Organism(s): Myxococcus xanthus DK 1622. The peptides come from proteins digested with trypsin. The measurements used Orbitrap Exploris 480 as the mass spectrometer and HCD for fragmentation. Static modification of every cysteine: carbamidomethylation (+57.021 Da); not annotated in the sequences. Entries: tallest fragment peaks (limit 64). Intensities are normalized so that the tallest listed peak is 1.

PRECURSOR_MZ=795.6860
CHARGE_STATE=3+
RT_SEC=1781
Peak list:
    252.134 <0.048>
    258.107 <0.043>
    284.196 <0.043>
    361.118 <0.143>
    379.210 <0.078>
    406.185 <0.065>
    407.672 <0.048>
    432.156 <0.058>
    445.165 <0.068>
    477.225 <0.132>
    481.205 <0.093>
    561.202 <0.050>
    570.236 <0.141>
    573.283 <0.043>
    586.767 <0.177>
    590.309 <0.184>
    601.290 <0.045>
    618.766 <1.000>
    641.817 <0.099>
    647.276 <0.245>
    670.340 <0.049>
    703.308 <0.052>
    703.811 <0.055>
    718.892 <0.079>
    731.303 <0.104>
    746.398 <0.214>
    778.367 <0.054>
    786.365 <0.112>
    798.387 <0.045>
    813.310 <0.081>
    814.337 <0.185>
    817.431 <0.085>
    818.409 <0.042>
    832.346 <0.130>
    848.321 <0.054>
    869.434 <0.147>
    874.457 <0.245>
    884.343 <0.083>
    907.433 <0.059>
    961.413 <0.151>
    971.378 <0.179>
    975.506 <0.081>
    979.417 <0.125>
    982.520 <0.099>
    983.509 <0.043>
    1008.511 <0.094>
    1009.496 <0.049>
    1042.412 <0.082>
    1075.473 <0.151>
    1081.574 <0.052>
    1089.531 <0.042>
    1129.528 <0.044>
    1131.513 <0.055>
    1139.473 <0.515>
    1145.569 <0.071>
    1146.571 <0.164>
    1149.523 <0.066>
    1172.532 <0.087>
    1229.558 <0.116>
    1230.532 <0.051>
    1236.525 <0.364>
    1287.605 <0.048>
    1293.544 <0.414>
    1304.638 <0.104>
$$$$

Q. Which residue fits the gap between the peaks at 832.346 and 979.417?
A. For a gap of 147.071, the match is phenylalanine (F), with residue mass 147.068.

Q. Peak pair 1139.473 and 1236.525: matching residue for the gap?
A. The spacing of 97.052 matches proline (P), whose residue mass is 97.053.

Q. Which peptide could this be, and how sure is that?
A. ACEAEGLTFIGPPASAMDSM(ox)GEK
Conf.: high
Next best: ACEAEGLTFIGPPASAM(ox)DSMGEK - very low

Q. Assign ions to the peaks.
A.
ion	m/z
y7	813.310
y8 +A	884.343
y9 +S	971.378
y10 +A	1042.412
y11 +P	1139.473
y11(2+)	570.236
y12 +P	1236.525
y12(2+)	618.766
y13 +G	1293.544
y13(2+)	647.276
y14(2+) +I	703.811
b3 +ACE	361.118
b4 +A	432.156
b5 +E	561.202
b7 +GL	731.303
b8 +T	832.346
b9 +F	979.417
b11 +IG	1149.523
y11-CH4SO	1075.473
y12-CH4SO(2+)	586.767
b8-H2O	814.337
b9-H2O	961.413
b11-H2O	1131.513
a7	703.308
GPP internal	252.134
AEG internal	258.107
Probable second peptide in the scan: LVAEGEAQALVSAGNTGAGVLACAR (3+), giving b3 284.196, y3 406.185, y4 477.225, y5 590.309, b7 670.340, y7 746.398, y8 817.431, b9 869.434, y9 874.457, y10 975.506, b10 982.520, y12 1146.571, y14 1304.638